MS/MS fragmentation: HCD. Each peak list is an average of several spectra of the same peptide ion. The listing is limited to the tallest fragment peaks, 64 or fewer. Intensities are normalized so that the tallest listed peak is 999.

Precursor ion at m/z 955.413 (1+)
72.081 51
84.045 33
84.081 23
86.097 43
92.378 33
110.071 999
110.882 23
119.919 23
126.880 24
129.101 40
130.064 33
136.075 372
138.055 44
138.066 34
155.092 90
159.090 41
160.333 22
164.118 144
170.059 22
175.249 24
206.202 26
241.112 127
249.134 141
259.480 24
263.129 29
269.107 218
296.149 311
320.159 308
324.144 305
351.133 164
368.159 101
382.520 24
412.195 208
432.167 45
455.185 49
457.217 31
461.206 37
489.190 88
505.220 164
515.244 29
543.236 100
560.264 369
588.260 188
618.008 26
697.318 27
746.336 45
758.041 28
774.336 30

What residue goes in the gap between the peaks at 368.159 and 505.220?
Measured gap 137.061 versus residue mass 137.059: a match to histidine (H).

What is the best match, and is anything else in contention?
VGYMHWY, probability 0.99

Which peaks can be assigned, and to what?
72.08 (imm(V)), 110.07 (imm(H)), 129.10 (a2), 136.08 (imm(Y)), 159.09 (imm(W)), 241.11 (internal MH-CO), 269.11 (internal MH), 296.15 (internal HW-CO), 320.16 (b3), 324.14 (internal HW), 368.16 (y2), 432.17 (internal YMH), 455.19 (internal MHW), 489.19 (internal GYMH), 505.22 (y3), 560.26 (a5), 588.26 (b5), 746.34 (a6), 774.34 (b6)

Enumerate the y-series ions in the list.
y2 and y3.

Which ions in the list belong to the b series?
b3, b5 and b6.